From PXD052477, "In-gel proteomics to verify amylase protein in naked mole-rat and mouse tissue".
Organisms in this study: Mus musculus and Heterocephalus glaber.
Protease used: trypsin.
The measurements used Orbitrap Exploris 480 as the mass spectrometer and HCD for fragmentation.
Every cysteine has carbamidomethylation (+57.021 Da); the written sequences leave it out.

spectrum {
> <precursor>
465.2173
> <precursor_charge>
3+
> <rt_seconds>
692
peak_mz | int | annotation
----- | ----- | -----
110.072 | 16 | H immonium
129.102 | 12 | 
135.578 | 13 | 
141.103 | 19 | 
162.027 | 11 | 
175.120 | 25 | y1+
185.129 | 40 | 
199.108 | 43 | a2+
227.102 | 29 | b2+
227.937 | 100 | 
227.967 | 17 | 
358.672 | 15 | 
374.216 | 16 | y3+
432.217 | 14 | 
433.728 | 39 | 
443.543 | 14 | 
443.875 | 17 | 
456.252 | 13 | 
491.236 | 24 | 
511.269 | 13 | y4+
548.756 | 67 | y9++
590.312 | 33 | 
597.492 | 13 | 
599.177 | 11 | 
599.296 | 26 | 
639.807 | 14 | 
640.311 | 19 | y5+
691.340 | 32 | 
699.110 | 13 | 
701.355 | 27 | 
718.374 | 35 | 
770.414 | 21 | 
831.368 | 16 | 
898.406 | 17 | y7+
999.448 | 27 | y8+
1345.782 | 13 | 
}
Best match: PEAPTEEEHAQR, 99%
PTMs: none; Monoisotopic mass: 1392.6270 Da; Precursor mass error: +2.2 ppm; Share of listed intensity explained: 31%; Backbone bonds with an ion: 8 of 11; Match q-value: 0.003; Protein's organism: Mus musculus; Observed mass: 1392.630 Da; Order taken from the database: P1-E2, A10-Q11